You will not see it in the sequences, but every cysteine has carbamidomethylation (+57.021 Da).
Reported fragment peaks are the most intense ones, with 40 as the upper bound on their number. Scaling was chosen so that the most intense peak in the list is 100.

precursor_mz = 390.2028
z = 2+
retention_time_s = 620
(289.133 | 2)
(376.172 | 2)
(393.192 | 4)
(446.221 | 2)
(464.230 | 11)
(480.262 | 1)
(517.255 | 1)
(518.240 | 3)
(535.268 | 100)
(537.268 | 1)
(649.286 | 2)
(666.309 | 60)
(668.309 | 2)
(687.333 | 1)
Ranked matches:
  LMAASMR | almost certain
Mods: none; Observed mass: 778.391 Da
Labelled peaks:
y2-NH3	289.133
y3-NH3	376.172
y3	393.192
y4-H2O	446.221
y4	464.230
y5-H2O	517.255
y5-NH3	518.240
y5	535.268
y6-NH3	649.286
y6	666.309

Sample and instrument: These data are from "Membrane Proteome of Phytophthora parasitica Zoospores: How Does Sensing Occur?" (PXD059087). The sample was taken from Phytophthora nicotianae. Proteolysis was carried out with trypsin. Instrument for these spectra: timsTOF Pro.